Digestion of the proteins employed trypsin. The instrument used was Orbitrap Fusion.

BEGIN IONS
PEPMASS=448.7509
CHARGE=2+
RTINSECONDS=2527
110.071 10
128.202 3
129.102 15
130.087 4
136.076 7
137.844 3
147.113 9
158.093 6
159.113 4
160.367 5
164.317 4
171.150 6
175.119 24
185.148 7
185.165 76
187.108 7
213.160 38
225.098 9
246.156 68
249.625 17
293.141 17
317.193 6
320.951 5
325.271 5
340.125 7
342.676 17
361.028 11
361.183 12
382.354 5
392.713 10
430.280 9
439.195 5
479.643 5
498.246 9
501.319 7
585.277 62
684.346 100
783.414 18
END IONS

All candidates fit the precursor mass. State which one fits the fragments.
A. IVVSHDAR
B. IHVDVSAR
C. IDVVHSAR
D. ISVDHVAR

A, peptide IVVSHDAR.

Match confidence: confident, 99%
Ion assignments:
| m/z | ion |
|---|---|
| 110.071 | immonium H |
| 158.093 | y1-NH3 |
| 159.113 | int(VS-CO) |
| 175.119 | y1 |
| 185.165 | a2 |
| 187.108 | int(VS) |
| 213.160 | b2 |
| 225.098 | int(SH) |
| 246.156 | y2 |
| 249.625 | y4++ |
| 293.141 | y5++ |
| 340.125 | int(SHD) |
| 342.676 | y6++ |
| 361.183 | y3 |
| 439.195 | int(VSHD) |
| 498.246 | y4 |
| 585.277 | y5 |
| 684.346 | y6 |
| 783.414 | y7 |